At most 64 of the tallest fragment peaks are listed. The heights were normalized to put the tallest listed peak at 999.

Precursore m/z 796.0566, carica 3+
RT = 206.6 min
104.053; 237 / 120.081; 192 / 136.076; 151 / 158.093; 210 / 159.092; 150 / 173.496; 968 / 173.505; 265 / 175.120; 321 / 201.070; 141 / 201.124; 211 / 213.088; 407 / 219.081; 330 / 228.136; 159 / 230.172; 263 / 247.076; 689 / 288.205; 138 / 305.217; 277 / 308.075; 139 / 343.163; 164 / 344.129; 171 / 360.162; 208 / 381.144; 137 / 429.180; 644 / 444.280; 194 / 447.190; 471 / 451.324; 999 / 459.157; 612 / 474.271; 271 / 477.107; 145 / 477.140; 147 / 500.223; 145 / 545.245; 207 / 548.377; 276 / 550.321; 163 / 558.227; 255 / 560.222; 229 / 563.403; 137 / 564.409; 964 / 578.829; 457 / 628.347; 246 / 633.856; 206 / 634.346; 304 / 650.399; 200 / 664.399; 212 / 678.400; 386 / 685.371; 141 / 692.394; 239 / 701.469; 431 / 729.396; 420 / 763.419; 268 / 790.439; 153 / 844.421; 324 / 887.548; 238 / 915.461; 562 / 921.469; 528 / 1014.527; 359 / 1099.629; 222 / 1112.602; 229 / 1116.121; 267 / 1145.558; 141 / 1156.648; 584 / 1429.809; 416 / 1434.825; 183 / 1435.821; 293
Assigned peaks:
- 451.324: y1+
- 564.409: y2+
- 701.469: y3+
- 887.548: y4+
- 444.280: y4++
- 1099.629: y6+
- 550.321: y6++
- 1156.648: y7+
- 578.829: y7++
- 692.394: y9++
- 921.469: y13++
- 247.076: b2+
- 360.162: b3+
- 545.245: b5+
- 633.856: y8-H2O++
- 634.346: y8-NH3++
- 219.081: a2+
- 343.163: int DIN
- 344.129: int PDM
- 459.157: int PDMD
- 558.227: int PDMDV
- 104.053: immonium M
- 159.092: immonium W
- 305.217: tag ion
Ranked matches: {"MDINAPDMDVQGPDWHLK[TMTpro]": "secure"}
PTMs: a TMTpro tag on K18
Molecular formula: C98[13C]7H161N25[15N]2O32S2
Monoisotopic mass: 2385.1418 Da
Share of listed intensity explained: 45%
Backbone bonds with an ion: 10 of 17
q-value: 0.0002
Taxon: Mus musculus
Residues whose order the peaks leave open: M1-D2, N4-A5, P6-D9, V10-Q11, P13-D14

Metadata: Taxon: Mus musculus. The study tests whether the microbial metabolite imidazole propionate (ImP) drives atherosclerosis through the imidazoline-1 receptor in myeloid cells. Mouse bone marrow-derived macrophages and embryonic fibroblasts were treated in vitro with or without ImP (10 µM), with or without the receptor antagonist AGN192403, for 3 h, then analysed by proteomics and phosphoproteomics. Proteins were proteolysed with trypsin. The mass spectrometer used was Orbitrap Fusion, with HCD as the fragmentation method.